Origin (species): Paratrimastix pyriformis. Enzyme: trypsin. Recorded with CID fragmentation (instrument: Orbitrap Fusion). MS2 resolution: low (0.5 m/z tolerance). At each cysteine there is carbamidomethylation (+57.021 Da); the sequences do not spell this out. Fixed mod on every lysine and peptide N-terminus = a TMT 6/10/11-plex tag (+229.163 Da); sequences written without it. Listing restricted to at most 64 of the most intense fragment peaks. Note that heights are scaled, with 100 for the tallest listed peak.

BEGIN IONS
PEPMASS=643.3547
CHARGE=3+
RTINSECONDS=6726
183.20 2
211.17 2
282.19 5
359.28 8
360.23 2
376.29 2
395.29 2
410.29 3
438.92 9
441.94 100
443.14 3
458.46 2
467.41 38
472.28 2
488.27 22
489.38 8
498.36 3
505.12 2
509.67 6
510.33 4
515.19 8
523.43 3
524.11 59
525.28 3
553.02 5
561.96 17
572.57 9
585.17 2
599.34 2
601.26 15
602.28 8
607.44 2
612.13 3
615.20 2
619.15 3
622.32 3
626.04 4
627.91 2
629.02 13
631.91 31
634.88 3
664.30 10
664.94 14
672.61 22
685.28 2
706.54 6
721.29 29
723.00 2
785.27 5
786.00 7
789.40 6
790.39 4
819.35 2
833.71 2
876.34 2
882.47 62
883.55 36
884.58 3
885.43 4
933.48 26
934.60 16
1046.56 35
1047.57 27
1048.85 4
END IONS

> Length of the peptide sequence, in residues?
16 amino acid residues.

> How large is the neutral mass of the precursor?
With 1.00728 as the proton mass, (m/z − 1.00728) × 3 = 1927.042 Da.

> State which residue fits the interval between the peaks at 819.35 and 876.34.
Between the peaks lies a gap of 56.99, matching glycine (G), for which the residue mass is 57.02.

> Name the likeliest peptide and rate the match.
QNSM(ox)LGGLPIAIEPSR (confidence 99%)

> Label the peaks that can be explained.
{"y8^2": 441.94, "y8": 882.47, "b8^2": 524.11, "b7^2": 467.41, "y8 13C": 883.55, "b8": 1046.56, "b12^2": 721.29, "b8 13C": 1047.57, "b7": 933.48, "y4": 488.27, "b7 13C": 934.60, "y5": 601.26, "b10^2": 629.02, "b11^2": 664.30, "b6^2": 438.92, "b9^2": 572.57, "y3": 359.28, "y4 13C": 489.38, "y9^2": 498.36, "b6": 876.34, "y3 13C": 360.23, "b5": 819.35, "b2": 472.28}

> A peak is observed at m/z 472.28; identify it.
At m/z 472.28 the ion is b2, which denotes the first 2 residues (QN), charge 1+.